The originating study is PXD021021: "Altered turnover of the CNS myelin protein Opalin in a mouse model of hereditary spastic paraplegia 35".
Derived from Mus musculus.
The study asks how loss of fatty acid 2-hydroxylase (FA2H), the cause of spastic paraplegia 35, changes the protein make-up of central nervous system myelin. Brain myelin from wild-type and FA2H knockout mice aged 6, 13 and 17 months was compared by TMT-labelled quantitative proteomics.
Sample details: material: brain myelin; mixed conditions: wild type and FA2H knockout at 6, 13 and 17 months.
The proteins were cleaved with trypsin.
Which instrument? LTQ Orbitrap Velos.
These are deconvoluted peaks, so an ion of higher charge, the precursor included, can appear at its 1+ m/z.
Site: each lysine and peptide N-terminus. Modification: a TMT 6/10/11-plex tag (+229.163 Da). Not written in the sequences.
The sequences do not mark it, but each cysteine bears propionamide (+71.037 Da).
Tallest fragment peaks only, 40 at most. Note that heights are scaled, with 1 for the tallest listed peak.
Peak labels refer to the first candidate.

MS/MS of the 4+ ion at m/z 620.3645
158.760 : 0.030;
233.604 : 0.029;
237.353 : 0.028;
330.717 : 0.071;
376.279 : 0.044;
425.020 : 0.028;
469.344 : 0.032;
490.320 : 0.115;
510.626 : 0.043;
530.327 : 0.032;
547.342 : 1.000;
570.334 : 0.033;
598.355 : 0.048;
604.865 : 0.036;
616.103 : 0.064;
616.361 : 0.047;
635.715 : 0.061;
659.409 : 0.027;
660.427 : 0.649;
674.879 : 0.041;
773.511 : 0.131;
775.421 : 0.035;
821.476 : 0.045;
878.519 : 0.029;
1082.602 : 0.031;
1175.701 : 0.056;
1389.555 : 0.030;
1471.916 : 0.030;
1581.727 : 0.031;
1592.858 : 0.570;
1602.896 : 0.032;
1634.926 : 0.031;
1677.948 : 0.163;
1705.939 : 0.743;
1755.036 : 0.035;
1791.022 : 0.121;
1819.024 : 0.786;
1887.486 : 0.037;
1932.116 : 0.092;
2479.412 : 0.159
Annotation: 376.28 [y1]; 490.32 [y2]; 547.34 [y3]; 660.43 [y4]; 330.72 [y4^2]; 773.51 [y5]; 1592.86 [b9]; 1705.94 [b10]; 1819.02 [b11]; 1932.12 [b12]; 1755.04 [b11-CH4SO]; 1677.95 [a10]; 1791.02 [a11]
Likeliest peptide: VKDRDEFPM[Oxidation]ILIGNK
Match confidence: secure, 98%
Alternative assignments: none in contention
Modifications: oxidation on M9; Molecular formula: C103[13C]12H191N24[15N]3O30S; Calculated mass: 2477.4285 Da; Explained intensity: 80%; Bond coverage: 6 of 14; Source protein: Ras-related protein R-Ras2 (Rras2, P62071); Taxon: Mus musculus